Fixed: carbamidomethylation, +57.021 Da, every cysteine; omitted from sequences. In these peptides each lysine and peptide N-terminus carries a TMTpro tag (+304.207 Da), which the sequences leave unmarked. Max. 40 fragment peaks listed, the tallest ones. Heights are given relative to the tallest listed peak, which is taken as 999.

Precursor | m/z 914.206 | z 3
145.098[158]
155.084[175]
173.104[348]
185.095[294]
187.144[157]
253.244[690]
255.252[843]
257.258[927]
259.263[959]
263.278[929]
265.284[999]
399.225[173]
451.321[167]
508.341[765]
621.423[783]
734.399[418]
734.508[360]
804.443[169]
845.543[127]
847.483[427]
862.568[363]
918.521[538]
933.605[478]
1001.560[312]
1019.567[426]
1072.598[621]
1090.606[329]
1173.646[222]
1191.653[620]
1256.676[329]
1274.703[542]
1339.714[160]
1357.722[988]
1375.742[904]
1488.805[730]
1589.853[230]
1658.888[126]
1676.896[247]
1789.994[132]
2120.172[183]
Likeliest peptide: SVENLATATTTLTSLAQLLGK
Match probability: 99%
Molecular formula: C108[13C]14H212N26[15N]4O39 | Backbone bonds with an ion: 12 of 20 | Neutral mass: 2739.596 Da
Ion assignments:
m/z 451.321: y1
m/z 508.341: y2
m/z 621.423: y3
m/z 734.399: b4
m/z 734.508: y4
m/z 845.543: y5-NH3
m/z 847.483: b5
m/z 862.568: y5
m/z 918.521: b6
m/z 933.605: y6
m/z 1001.560: b7-H2O
m/z 1019.567: b7
m/z 1072.598: b8-H2O
m/z 1090.606: b8
m/z 1173.646: b9-H2O
m/z 1191.653: b9
m/z 1375.742: b11-H2O
m/z 1676.896: b14-H2O
m/z 1789.994: b15-H2O
m/z 2120.172: b18

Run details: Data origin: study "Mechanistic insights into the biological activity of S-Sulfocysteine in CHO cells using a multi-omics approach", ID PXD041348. organism=Cricetulus griseus. Conditions of this sample: run type: fraction series; strain: CHO-K1 GS; material: cells; extract: tryptic peptides, high pH reversed-phase fraction; fraction: fraction 4. Digestion: trypsin. The measurements were made on timsTOF Pro.